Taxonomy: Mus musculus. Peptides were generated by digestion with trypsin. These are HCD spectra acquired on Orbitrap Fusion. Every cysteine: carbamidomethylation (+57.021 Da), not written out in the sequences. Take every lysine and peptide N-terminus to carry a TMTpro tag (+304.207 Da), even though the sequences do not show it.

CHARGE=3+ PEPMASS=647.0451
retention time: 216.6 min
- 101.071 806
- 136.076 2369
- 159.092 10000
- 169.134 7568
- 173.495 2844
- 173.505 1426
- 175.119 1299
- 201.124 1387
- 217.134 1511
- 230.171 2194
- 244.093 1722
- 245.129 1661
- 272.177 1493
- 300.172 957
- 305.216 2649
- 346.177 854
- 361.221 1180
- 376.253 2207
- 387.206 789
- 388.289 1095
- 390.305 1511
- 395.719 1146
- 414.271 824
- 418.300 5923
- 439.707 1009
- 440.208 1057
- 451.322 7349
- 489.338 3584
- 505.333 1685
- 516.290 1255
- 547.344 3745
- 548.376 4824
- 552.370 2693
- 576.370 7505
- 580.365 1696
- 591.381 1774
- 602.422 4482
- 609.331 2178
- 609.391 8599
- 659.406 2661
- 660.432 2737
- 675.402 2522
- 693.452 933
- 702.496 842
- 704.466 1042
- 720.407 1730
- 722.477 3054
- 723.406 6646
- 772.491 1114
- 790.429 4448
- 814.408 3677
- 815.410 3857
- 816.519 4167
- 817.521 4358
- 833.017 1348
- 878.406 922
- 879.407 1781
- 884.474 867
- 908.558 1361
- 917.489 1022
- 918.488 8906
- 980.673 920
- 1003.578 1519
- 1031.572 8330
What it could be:
1. LEQDQLWIGTK - 0.99
PTMs: only the fixed ones; Chemical formula: C76[13C]14H145N17[15N]4O25; Theoretical neutral mass: 1938.1072 Da; Precursor error: +3.3 ppm; Share of listed intensity explained: 42%; Bonds covered: 10 of 10; From protein: Ubiquitin domain-containing protein UBFD1 (Ubfd1, Q78JW9); Location: 294-304; Order not shown by the fragments: none
Ions assigned: 101.07 -> imm. Q; 159.09 -> imm. W; 305.22 -> cleaved tag; 390.31 -> a1+; 418.30 -> b1+; 451.32 -> y1+; 547.34 -> b2+; 552.37 -> y2+; 591.38 -> y3-H2O+; 609.39 -> y3+; 675.40 -> b3+; 704.47 -> y4-H2O+; 722.48 -> y4+; 790.43 -> b4+; 908.56 -> y5+; 918.49 -> b5+; 1003.58 -> a6+; 1031.57 -> b6+
Likely also present: AILVDLEPGTM(ox)DSVR, charge 3, m/z 646.02; its peaks: 175.12 -> y1+; 361.22 -> y3+; 489.34 -> b2+; 602.42 -> b3+; 816.52 -> b5+; 878.41 -> y8+